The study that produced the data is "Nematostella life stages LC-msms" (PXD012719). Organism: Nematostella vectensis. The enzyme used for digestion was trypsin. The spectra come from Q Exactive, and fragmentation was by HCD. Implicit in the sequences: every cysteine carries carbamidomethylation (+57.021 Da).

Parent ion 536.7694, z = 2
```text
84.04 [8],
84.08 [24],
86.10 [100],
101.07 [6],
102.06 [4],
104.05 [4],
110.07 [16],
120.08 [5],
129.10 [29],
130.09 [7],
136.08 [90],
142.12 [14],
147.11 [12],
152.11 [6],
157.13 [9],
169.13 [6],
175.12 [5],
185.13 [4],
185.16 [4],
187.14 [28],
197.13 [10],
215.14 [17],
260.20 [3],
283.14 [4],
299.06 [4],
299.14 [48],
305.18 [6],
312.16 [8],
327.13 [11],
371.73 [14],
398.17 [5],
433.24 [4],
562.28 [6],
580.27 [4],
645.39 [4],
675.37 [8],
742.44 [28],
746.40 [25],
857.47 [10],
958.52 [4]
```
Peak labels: 86.10 -> imm(L/I), 136.08 -> imm(Y), 299.14 -> a2, 129.10 -> y1-H2O, 746.40 -> y7, 84.08 -> imm(K-NH3), 147.11 -> y1, 327.13 -> b2, 157.13 -> internal AL-CO, 675.37 -> y6, 84.04 -> imm(E-H2O), 130.09 -> y1-NH3, 305.18 -> y3, 562.28 -> y5, 101.07 -> imm(Q), 398.17 -> b3, 102.06 -> imm(E), 433.24 -> y4, 185.13 -> internal AL
Best candidate: YYALEQTGK
Reliability: 0.99
Modifications: none; Molecular formula: C49H73N11O16; Calculated monoisotopic mass: 1071.5237 Da; Bonds covered: 6 of 8; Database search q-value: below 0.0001; Protein match: Uncharacterized protein (NEMVEDRAFT_v1g238827, A7RJX0); Position in protein: 191-199; Protein's organism: Nematostella vectensis; Order not fixed by the main ion series: T7-G8